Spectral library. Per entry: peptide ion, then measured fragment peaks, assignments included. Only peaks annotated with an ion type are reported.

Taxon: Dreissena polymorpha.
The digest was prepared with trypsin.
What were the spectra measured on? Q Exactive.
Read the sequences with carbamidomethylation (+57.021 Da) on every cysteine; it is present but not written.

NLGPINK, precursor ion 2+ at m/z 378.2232
[
200.139 → 999 [a_2]
86.097 → 843 [immonium L/I]
261.155 → 459 [y_2]
129.102 → 398 [y_1-H2O]
528.313 → 369 [y_5]
84.081 → 259 [immonium K-NH3]
155.081 → 223 [int(GP)]
70.066 → 208 [immonium P]
228.134 → 171 [b_2]
147.112 → 150 [y_1]
87.056 → 148 [a_1]
471.292 → 138 [y_4]
130.086 → 115 [y_1-NH3]
127.086 → 112 [int(GP-CO)]
183.149 → 101 [int(PI-CO)]
211.107 → 92 [b_2-NH3]
244.128 → 89 [y_2-NH3]
268.165 → 73 [int(LGP)]
382.207 → 70 [b_4]
236.148 → 59 [y_4 2+]
211.143 → 51 [int(PI)]
243.144 → 40 [y_2-H2O]
325.184 → 36 [int(PIN)]
374.241 → 33 [y_3]
511.290 → 30 [y_5-NH3]
]
Chance of being right: 99%